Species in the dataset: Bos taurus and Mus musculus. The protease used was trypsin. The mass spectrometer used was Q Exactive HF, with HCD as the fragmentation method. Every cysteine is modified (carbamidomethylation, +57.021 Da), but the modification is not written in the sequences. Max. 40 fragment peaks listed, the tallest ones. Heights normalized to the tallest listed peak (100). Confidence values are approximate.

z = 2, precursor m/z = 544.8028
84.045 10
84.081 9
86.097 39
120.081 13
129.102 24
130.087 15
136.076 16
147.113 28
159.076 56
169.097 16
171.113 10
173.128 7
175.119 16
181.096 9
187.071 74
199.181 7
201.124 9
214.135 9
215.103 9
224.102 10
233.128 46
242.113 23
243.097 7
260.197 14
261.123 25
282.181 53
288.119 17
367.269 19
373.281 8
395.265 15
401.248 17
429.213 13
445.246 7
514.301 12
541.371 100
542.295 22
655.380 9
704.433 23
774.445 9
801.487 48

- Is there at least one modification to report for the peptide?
  None to report.

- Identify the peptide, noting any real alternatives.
  DATPYPALIK
How sure: 99%

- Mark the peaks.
  84.08 K-NH3 immonium
86.10 L/I immonium
129.10 y1-H2O
130.09 y1-NH3
136.08 Y immonium
147.11 y1
159.08 a2
169.10 PA internal
187.07 b2
233.13 PY-CO internal
260.20 y2
261.12 PY internal
282.18 PAL internal
288.12 b3
373.28 y3
395.27 PALI internal
401.25 y7^2
429.21 PYPA internal
445.25 YPAL internal
541.37 y5
542.30 PYPAL internal
655.38 PYPALI internal
704.43 y6
801.49 y7

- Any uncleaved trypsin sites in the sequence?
  None.

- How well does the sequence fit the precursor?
  Compared with the calculated m/z (544.8030), the error amounts to -0.3 ppm.